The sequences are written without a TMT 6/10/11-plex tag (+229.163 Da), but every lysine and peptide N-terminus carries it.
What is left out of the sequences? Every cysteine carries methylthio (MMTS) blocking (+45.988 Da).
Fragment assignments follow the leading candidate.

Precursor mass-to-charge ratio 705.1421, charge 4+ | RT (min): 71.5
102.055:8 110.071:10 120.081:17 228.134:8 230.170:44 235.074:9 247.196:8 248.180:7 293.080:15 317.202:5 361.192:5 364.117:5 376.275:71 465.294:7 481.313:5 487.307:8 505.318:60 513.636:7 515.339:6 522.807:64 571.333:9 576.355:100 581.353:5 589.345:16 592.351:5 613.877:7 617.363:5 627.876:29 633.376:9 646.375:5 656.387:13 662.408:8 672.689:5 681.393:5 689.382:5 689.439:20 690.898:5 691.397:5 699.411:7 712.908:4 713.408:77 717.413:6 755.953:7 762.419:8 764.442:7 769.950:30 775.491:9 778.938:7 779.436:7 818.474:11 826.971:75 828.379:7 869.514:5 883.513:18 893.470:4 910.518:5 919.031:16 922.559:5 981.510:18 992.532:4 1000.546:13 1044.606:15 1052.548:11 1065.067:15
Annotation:
y1 +K 376.28
y2 +E 505.32
y3 +A 576.36
y4 +I 689.44
y5 +E 818.47
y6 +M(diox) 981.51
y7 +A 1052.55
b4(2+) 465.29
b5 +D 1044.61
b5(2+) 522.81
b6(2+) +P 571.33
b7(2+) +I 627.88
b8(2+) +G 656.39
b9(2+) +N 713.41
b10(2+) +I 769.95
b11(2+) +N 826.97
b12(2+) +L 883.51
b13(2+) +A 919.03
b14(2+) +M(diox) 1000.55
b15(2+) +E 1065.07
y2-18 487.31
b13-17(2+) 910.52
internal NI 228.13
internal AM(diox) 235.07
internal M(diox)E 293.08
internal AM(diox)E 364.12
Imm-E 102.06
cleaved tag 230.17
Best hit: LNKDDPIGNINLAM(diox)EIAEK
Chance of being right: 90%
Modified residues: dioxidation on M14
Chemical formula: C114[13C]12H212N27[15N]3O39S
Monoisotopic mass: 2816.5562 Da
Bond coverage: 15 of 18
Protein match: Alpha-actinin-2 (Actn2, Q9JI91)
Protein's organism: Mus musculus

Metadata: The biological material was derived from Mus musculus. Sample details: strain: C57BL/6J; material: quadriceps muscle; extract: TiO2 phosphopeptide enrichment (acetyl-lysine flow-through); sex: female; mixed groups: young, aged, aged + Corylin, pooled reference. Protease: trypsin. Data acquired on Orbitrap Fusion Lumos.